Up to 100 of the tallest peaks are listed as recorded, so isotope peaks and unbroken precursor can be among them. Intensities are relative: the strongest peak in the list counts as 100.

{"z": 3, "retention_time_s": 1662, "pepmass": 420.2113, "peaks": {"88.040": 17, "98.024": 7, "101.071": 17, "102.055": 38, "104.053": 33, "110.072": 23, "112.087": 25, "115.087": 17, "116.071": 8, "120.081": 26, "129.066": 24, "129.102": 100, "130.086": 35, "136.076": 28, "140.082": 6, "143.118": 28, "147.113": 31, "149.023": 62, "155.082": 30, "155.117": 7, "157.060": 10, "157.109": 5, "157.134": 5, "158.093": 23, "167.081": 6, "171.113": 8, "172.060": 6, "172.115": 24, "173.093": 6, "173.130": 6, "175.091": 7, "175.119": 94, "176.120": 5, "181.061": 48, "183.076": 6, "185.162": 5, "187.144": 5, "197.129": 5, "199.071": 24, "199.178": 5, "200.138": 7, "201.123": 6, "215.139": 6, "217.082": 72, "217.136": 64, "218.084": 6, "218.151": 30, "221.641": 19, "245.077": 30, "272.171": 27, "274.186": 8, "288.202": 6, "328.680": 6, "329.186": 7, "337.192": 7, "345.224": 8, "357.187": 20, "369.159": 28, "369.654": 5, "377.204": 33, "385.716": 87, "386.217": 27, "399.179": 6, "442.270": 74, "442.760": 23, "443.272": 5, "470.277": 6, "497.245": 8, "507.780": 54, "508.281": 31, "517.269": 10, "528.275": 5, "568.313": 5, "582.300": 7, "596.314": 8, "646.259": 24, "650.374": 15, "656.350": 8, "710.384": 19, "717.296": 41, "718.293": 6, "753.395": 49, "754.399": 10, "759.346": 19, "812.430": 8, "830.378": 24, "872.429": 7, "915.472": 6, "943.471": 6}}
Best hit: DEMIPRENVR
ID confidence: confident, 99%
Mods: none; Formula: C51H87N17O18S; Intensity explained: 37%; Bonds covered: 6 of 9; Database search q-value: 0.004; Measured neutral mass: 1257.612 Da
Fragment assignments: a1 (88.040), immonium E (102.055), immonium M (104.053), immonium R-NH3 (112.087), y1-H2O (157.109), y1-NH3 (158.093), y1 (175.119), y1 iso1 (176.120), a2 (217.082), a2 iso1 (218.084), b2 (245.077), y2 (274.186), y5-NH3^2+ (328.680), y5^2+ (337.192), y6-NH3^2+ (377.204), y6^2+ (385.716), y6^2+ iso1 (386.217), internal-PREN (497.245), y8^2+ (507.780), y8^2+ iso1 (508.281), y4 (517.269), internal-PRENV (596.314), y5-NH3 (656.350), y6-NH3 (753.395), y6-NH3 iso1 (754.399)

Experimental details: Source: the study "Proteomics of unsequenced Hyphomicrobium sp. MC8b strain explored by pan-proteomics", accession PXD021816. The sample was taken from Hyphomicrobium sp. MC8b. Conditions of this sample: strain: MC8b; material: cells; medium: mineral minimal medium; time: exponential phase; genome: PRJEB40967. Cleavage enzyme: trypsin. Measurements were performed with Q Exactive HF as the instrument.